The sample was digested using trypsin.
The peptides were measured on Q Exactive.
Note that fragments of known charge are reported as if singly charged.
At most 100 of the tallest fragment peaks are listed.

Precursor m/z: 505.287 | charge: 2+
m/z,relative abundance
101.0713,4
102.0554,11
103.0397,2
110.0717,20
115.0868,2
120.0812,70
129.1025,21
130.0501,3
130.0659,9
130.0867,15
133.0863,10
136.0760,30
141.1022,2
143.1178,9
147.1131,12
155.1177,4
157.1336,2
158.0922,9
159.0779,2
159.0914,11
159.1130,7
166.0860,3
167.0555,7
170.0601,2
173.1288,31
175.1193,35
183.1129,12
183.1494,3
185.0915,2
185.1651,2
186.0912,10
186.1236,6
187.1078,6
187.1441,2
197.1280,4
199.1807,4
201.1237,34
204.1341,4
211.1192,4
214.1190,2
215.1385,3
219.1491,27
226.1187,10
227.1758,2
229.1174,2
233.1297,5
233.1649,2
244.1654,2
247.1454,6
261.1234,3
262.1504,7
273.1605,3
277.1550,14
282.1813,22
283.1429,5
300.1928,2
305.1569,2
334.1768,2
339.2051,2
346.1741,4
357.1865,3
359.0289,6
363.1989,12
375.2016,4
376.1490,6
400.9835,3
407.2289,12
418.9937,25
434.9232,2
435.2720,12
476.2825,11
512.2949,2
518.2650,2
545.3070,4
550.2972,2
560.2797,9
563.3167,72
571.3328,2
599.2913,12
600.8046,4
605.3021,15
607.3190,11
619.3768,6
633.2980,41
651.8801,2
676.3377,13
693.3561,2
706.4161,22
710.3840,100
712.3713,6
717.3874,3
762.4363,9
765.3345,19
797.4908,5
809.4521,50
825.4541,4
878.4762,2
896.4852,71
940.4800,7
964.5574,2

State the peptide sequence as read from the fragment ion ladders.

Converting the precursor at m/z 505.287 (2+) to neutral mass gives 1008.559 Da.

y series, C-terminal residue first, counted from water plus a proton (19.018):
y1 175.1193: +156.1015 = R
y2 262.1504: +87.0311 = S
y3 363.1989: +101.0485 = T
y4 476.2825: +113.0836 = L/I
y5 563.3167: +87.0342 = S
y6 710.3840: +147.0673 = F
y7 809.4521: +99.0681 = V
y8 896.4852: +87.0331 = S
What is left from the last y ion to MH+: 113.08 = L/I

b-ion series, N-terminus onward, starting at 1.007 (a proton):
b2 201.1237: +200.1164 = a gap (could be L/I + S, or T + V, in either order)
b3 300.1928: +99.0691 = V

matched_peptide = ISVFSITSR; calculated_mass = 1008.560 Da. The steps do not tell L from I, so the letters chosen there are not shown by the ladders.

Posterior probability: 99%
Interpreted peaks: imm F at 120.0812 | y1-NH3 at 158.0922 | int(SV-CO) at 159.1130 | a2 at 173.1288 | y1 at 175.1193 | b2-H2O at 183.1129 | int(SV) at 187.1078 | int(IT-CO) at 187.1441 | int(IT-H2O) at 197.1280 | b2 at 201.1237 | int(IT) at 215.1385 | int(VF-CO) at 219.1491 | int(VF) at 247.1454 | y2 at 262.1504 | b3-H2O at 282.1813 | b3 at 300.1928 | int(SVF) at 334.1768 | y3-NH3 at 346.1741 | y3 at 363.1989 | y4 at 476.2825 | y5-H2O at 545.3070 | y5 at 563.3167 | y6-NH3 at 693.3561 | y6 at 710.3840 | y7 at 809.4521 | y8-H2O at 878.4762 | y8 at 896.4852